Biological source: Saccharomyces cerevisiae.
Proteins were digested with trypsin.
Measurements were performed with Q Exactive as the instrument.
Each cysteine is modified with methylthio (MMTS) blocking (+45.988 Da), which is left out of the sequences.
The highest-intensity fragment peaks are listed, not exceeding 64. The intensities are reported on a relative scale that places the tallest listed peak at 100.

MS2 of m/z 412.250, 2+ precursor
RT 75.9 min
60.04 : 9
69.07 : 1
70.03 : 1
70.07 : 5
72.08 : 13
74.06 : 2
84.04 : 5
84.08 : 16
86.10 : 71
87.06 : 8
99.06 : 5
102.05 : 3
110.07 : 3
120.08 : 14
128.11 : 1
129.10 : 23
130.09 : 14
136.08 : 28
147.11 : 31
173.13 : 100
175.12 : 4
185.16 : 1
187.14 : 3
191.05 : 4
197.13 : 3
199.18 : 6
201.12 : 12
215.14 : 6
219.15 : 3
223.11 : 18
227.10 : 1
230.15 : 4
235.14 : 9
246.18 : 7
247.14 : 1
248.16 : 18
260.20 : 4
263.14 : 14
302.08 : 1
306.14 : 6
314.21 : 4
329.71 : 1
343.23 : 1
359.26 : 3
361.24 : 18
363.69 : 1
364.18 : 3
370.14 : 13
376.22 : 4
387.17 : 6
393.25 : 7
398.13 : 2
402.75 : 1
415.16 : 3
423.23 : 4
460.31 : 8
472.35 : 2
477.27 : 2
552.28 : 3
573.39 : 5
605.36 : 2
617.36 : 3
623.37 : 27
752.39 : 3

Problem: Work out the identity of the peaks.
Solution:
y1 147.11
y2 248.16
y3 361.24
y4 460.31
y5 623.37
b2 201.12
b3 364.18
y1-H2O 129.10
y1-NH3 130.09
y2-H2O 230.15
y3-H2O 343.23
y5-H2O 605.36
a1 60.04
a2 173.13
int LT-CO 187.14
int LT-H2O 197.13
int LT 215.14
int YV-CO 235.14
int YV 263.14
int VLT 314.21
int LYV 376.22
int YVLT 477.27
Imm-V 72.08
Imm-T 74.06
Imm-K-NH3 84.08
Imm-L/I 86.10
Imm-Y 136.08

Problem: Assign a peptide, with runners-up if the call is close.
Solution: SLYVLTK - 99%

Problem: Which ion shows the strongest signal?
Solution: m/z 173.13 is labelled a2, which refers to the first 2 residues (SL), charge 1+, minus CO.

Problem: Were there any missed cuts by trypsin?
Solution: Zero.

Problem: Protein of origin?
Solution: Nucleoporin NUP133 (NUP133, P36161), residues 464 to 470.